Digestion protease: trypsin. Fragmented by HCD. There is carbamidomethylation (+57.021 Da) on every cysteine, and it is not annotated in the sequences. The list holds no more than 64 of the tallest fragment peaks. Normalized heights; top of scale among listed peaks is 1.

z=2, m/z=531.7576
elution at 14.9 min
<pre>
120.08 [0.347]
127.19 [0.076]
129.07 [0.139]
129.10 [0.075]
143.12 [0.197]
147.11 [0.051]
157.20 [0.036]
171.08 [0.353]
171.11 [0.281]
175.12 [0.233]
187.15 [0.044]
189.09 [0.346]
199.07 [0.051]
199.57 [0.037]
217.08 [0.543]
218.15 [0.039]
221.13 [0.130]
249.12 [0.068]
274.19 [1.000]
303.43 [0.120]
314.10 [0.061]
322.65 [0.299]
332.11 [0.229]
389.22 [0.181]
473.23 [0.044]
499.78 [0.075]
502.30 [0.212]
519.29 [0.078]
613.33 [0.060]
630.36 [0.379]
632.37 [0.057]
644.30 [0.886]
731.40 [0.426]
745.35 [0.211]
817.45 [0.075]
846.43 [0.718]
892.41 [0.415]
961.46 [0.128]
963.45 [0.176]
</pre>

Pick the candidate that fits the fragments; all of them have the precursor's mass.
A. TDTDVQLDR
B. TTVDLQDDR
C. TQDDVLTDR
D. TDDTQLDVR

D, which is TDDTQLDVR.

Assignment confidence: 0.99
Ions assigned: 175.12 = y1 | 189.09 = a2 | 199.07 = b2-18 | 217.08 = b2 | 274.19 = y2 | 314.10 = b3-18 | 332.11 = b3 | 389.22 = y3 | 502.30 = y4 | 613.33 = y5-17 | 630.36 = y5 | 731.40 = y6 | 846.43 = y7 | 961.46 = y8